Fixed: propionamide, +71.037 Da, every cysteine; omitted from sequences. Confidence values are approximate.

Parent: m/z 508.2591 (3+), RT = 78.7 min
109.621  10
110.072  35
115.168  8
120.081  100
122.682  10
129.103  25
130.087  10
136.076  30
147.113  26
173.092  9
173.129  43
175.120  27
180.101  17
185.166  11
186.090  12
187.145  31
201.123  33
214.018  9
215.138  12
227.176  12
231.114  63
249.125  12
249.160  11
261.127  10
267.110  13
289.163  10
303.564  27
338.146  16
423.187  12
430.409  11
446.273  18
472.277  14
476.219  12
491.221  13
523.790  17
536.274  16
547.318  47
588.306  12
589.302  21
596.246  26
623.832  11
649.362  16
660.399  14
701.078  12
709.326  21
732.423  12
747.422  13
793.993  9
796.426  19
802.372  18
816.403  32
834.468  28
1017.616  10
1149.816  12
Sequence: EFAEHIFLLM[Oxidation]EK (prob. 99%)
Elemental formula: C71H107N15O20S
Precursor mass error: +1.1 ppm
Matched intensity: 36%
Bond coverage: 8 of 11
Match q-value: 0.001
Protein's organism: Bos taurus
Order not fixed by the main ion series: E1-F2, H5-I6, M10-E11
Marked peaks:
120.08	F immonium
110.07	H immonium
596.25	b5-H2O
147.11	y1
129.10	y1-H2O
709.33	b6-H2O
796.43	y6
523.79	y8^2
649.36	y5
536.27	y4
338.15	internal AEH
472.28	y4-CH4SO
588.31	y9^2
423.19	y3
249.13	a2
623.83	y10^2
130.09	y1-NH3
Probable co-eluting peptide: LM[Oxidation]SQIVSSITASLR (3+, m/z 507.95): y1 175.12, b2 261.13, y4 446.27, b4 476.22, y5 547.32, b5 589.30, y8 834.47

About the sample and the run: The analysed material came from Bos taurus. Sample details: strain: German Holstein; material: kidney cortex and medulla; medium: total mixed ration, 15% crude protein. Digest: trypsin. Spectra from Q Exactive HF.